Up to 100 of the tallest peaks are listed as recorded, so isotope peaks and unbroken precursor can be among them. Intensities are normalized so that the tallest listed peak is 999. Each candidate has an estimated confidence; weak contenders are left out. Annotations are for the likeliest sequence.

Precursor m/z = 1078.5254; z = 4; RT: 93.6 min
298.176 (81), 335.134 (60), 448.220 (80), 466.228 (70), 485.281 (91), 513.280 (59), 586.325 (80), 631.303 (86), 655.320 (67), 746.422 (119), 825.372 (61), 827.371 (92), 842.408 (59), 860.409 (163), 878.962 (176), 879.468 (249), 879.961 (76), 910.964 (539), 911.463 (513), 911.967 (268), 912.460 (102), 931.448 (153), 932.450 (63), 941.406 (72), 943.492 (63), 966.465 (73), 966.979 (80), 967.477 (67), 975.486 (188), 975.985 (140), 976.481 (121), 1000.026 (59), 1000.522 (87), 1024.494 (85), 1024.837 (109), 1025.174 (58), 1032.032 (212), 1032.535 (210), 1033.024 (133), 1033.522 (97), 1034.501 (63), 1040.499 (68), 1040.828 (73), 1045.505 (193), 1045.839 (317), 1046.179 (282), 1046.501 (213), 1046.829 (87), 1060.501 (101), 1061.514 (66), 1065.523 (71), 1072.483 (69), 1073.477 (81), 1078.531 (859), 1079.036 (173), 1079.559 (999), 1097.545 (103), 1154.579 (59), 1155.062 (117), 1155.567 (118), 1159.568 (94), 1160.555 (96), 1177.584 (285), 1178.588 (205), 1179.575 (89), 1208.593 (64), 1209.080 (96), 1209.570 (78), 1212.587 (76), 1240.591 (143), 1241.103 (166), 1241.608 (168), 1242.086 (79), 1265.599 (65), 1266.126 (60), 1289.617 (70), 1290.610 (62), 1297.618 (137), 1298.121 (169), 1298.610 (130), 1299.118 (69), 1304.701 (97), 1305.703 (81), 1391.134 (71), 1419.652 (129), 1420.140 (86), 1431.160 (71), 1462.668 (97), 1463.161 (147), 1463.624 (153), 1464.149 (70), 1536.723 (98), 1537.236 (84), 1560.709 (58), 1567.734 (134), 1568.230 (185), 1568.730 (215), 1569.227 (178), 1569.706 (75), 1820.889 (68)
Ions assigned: 746.422 y6, 1304.701 y10, 1820.889 y15, 910.964 y15^2+, 975.486 y16^2+, 1032.032 y17^2+, 1097.545 y18^2+, 1154.579 y19^2+, 1240.591 y21^2+, 1297.618 y22^2+, 1462.668 y25^2+, 1567.734 y27^2+, 1045.505 y27^3+, 448.220 b4, 860.409 b8, 931.448 b9, 1177.584 b11, 878.962 y15-CH4SO^2+, 943.492 y16-CH4SO^2+, 966.465 y16-H2O^2+, 966.979 y16-NH3^2+, 1000.026 y17-CH4SO^2+, 1208.593 y21-CH4SO^2+, 842.408 b8-H2O, 1060.501 b10-H2O, 1159.568 b11-H2O, 1160.555 b11-NH3, 298.176 int PIS, 335.134 int GYN, 631.303 int PDTVAF, 655.320 int PISGWN, 879.468 y15-CH4SO^2+ isotope, 911.463 y15^2+ isotope, 911.967 y15^2+ 2nd isotope, 932.450 b9 isotope, 967.477 y16-NH3^2+ isotope, 975.985 y16^2+ isotope, 976.481 y16^2+ 2nd isotope, 1000.522 y17-CH4SO^2+ isotope, 1032.535 y17^2+ isotope, 1045.839 y27^3+ isotope, 1046.179 y27^3+ 2nd isotope, 1061.514 b10-H2O isotope, 1178.588 b11 isotope, 1241.103 y21^2+ isotope, 1241.608 y21^2+ 2nd isotope, 1298.121 y22^2+ isotope, 1305.703 y10 isotope, 1463.161 y25^2+ isotope, 1568.230 y27^2+ isotope, 1568.730 y27^2+ 2nd isotope, 1569.227 y27^2+ 3rd isotope
Hits:
- IGYNPDTVAFVPISGWNGDNMLEPSANM[Oxidation]PWFKGWKVTR: strong
Calculated mass: 4310.0718 Da
Precursor mass error: +0.2 ppm
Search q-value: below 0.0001
Neutral mass: 4310.072 Da
Stretches of unproven order: I1-N4, P5-V8, F10-V11, P12-I13, S14-W16, G18-D19, P24-M28, P29-K32, G33-R38

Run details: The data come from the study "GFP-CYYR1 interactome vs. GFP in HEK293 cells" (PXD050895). The biological material was derived from Homo sapiens. The sample: strain: HEK293; material: cell lysate; extract: GFP-Trap affinity pull-down. Proteolysis was carried out with trypsin. Instrument and fragmentation method: Q Exactive HF-X, HCD.